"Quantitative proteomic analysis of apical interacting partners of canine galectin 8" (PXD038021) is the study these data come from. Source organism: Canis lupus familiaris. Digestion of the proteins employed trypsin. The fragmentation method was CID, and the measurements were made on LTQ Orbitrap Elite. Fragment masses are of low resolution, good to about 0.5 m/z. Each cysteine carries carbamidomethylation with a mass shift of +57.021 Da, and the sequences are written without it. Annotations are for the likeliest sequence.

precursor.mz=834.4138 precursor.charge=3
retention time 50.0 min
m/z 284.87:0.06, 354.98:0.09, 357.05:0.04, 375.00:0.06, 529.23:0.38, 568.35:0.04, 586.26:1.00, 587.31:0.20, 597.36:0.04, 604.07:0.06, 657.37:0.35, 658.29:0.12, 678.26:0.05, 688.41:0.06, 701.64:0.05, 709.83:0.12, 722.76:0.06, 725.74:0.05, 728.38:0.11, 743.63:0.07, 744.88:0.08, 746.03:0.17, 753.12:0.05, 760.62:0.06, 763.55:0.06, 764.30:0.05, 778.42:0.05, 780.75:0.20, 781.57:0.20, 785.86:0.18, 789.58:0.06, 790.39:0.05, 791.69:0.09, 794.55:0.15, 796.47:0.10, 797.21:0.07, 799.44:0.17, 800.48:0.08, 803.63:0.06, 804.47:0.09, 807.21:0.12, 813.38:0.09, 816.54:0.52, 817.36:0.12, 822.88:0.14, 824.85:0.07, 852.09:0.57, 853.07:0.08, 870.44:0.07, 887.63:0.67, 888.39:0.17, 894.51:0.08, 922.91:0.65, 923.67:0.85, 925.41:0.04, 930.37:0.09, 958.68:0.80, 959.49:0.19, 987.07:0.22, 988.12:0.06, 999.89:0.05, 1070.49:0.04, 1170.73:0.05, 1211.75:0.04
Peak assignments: y5 529.23; y6 586.26; y7 657.37; y8 728.38; y9 799.44; y10 870.44; b20^2+ 709.83; b23^2+ 816.54; b24^2+ 852.09; b25^2+ 887.63; b26^2+ 922.91; b27^2+ 958.68; b28^2+ 987.07; y6-H2O 568.35; y6 isotope 587.31; y7 isotope 658.29; y9 isotope 800.48
Rank 1: GRGAAGPGGAGGGAGPGAAAAAAAAAAGPGAER
ID confidence: 0.90
Intensity explained: 56%; Cleavages seen: 7 of 32; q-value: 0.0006; Protein: Alpha-2A adrenergic receptor (ADRA2A, A0A8I3Q7S8); Residues: 298-330